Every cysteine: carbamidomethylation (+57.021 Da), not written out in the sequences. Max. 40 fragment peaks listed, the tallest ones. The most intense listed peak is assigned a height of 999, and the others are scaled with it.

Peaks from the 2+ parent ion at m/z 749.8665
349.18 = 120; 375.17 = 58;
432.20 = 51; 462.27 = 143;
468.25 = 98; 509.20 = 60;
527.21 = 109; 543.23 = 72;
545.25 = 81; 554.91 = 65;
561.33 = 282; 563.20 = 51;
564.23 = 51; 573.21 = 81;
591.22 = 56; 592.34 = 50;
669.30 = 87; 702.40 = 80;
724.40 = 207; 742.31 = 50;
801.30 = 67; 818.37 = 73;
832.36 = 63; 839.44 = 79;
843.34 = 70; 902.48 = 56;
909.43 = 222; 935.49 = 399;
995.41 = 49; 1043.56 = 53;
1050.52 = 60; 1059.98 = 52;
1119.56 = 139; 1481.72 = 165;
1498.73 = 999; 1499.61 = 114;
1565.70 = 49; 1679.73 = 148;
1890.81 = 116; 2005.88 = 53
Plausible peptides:
* PADGDAAAQWVEIR [0.80]
Precursor neutral mass: 1497.718 Da
Interpreted peaks: y5 702.40, y9 1043.56, b6 527.21, b8 669.30, b6-18 509.20, parent 1498.73

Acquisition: Sample organism: Mus musculus. Sample details: material: sperm from caudal epididymis; time: 8 weeks old; multiplexed genotypes: Tmem232 knockout and wild type. Protein cleavage by trypsin. Instrument | timsTOF Pro. Note that fragments of known charge are reported as if singly charged.